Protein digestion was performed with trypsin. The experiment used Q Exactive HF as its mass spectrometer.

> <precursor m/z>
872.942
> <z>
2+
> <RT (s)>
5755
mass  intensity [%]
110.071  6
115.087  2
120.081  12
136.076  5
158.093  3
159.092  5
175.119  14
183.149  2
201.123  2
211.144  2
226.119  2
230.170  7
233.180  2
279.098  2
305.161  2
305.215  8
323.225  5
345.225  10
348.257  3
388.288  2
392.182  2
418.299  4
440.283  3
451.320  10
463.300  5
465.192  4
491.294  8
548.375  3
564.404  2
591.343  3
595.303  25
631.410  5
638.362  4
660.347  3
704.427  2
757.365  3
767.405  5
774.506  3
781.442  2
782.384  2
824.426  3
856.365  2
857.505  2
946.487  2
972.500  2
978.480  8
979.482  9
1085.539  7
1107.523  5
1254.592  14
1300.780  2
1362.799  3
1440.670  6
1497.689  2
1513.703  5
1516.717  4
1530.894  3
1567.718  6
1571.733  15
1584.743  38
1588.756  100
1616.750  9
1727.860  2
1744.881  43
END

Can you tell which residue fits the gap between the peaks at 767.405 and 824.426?
Observed difference: 57.021. Matching residue: glycine (G). Residue mass: 57.021.

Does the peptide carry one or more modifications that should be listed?
Yes, the peptide is modified: a TMTpro tag on the N-terminus.

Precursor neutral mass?
1743.869 Da, which is the difference m/z − 1.00728 multiplied by 2.

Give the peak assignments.
1744.881 [precursor] | 1254.592 [y10] | 175.119 [y1] | 120.081 [Imm-F] | 345.225 [y3] | 979.482 [y8 13C] | 305.215 [tag ion] | 491.294 [b1] | 978.480 [y8] | 1085.539 [b6] | 1107.523 [y9] | 159.092 [Imm-W] | 463.300 [a1] | 767.405 [b3] | 638.362 [b2] | 824.426 [b4] | 158.093 [y1-NH3] | 660.347 [y5] | 757.365 [y6-NH3]

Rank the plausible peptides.
(tmtpro)-WFEGFNWEGLR [0.99]

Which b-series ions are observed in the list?
b1, b2, b3, b4 and b6.

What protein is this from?
cGMP-dependent protein kinase (Prkg1, A0A8I6A9E8), residues 633 to 643; number of other genes with the same peptide: 1.